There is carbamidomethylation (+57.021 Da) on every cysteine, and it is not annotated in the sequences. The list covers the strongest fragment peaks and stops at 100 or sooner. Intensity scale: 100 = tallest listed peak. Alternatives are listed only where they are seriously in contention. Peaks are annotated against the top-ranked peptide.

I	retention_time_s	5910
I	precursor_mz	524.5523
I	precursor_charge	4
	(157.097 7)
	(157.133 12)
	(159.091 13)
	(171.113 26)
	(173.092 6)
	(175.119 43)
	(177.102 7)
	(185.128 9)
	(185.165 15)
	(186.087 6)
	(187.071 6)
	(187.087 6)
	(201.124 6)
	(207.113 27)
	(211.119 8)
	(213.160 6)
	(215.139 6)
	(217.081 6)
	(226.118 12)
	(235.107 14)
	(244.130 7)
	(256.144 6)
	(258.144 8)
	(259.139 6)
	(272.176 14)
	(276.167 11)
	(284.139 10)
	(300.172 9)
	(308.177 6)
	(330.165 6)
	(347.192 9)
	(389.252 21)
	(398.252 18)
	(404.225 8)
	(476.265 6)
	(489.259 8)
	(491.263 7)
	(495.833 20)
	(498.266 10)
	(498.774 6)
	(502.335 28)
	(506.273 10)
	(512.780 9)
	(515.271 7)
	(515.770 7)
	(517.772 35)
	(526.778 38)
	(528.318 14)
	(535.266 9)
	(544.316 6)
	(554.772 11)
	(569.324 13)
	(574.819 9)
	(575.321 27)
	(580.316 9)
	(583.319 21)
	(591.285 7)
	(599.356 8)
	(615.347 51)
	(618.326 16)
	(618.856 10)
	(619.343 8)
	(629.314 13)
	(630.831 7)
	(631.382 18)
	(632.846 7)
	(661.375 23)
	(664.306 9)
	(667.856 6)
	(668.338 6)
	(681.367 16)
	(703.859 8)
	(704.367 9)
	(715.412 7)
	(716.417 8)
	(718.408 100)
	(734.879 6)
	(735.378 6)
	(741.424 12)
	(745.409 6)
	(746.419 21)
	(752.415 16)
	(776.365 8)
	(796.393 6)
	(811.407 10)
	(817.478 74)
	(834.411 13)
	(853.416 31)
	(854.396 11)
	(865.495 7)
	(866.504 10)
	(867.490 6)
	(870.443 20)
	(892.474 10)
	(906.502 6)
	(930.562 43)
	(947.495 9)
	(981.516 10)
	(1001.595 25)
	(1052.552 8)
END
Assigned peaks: {"b2": 171.113, "y1": 175.119, "y2-NH3": 259.139, "y2": 276.167, "int SEL": 330.165, "y3": 389.252, "int GIAR": 398.252, "y4": 502.335, "b12^2": 583.319, "y5": 631.382, "y19^3": 661.375, "y6": 718.408, "y7": 817.478, "y17^2": 906.502, "y8": 930.562, "y9": 1001.595}
Assignment: IGIARPGEGDKALVSELLTR, 99%
Modifications: none
Molecular formula: C91H159N27O29
Theoretical neutral mass: 2094.1797 Da
Precursor mass error: +0.2 ppm
Cleavages seen: 12 of 19
Protein's organism: Ruegeria pomeroyi
Order not shown by the fragments: A4-K11

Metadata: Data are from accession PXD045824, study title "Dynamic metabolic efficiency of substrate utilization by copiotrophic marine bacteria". The study's record names Alteromonas macleodii and Ruegeria pomeroyi DSS-3. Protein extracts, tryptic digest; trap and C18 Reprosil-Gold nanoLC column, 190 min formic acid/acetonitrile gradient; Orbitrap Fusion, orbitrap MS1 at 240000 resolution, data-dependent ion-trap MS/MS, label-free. Recorded for this sample: strain: DSS-3; material: cells; medium: glucose + acetate. Peptides were produced with trypsin as the protease. MS instrument: Orbitrap Fusion.